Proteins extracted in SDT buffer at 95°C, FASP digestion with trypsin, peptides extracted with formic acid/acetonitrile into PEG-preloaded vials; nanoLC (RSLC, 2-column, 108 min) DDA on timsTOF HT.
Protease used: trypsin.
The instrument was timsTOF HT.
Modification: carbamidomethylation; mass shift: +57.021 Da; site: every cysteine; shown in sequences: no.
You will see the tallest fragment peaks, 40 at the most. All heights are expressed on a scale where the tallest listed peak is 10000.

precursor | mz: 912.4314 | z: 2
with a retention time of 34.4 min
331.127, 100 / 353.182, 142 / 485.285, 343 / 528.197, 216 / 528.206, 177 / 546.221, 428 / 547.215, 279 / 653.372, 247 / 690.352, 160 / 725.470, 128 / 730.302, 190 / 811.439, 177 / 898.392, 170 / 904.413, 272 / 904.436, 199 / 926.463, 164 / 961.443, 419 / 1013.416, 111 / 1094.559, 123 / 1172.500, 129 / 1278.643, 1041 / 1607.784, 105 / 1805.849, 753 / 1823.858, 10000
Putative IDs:
  SENNTPSPAN[Deamidated]GTPAPAAAR 99%
Modifications: deamidation on N10 | Error: +2.0 ppm | Explained intensity: 85% | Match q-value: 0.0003 | Measured neutral mass: 1822.848 Da
Peaks accounted for:
| m/z | ion |
|---|---|
| 331.127 | b3 |
| 353.182 | PSPA internal |
| 485.285 | y5 |
| 528.206 | b5-H2O |
| 546.221 | b5 |
| 653.372 | y7 |
| 690.352 | y15^2+ |
| 730.302 | b7 |
| 811.439 | y9 |
| 898.392 | b9 |
| 926.463 | y10 |
| 1013.416 | b10 |
| 1094.559 | y12 |
| 1278.643 | y14 |
| 1607.784 | y17 |
| 1823.858 | precursor |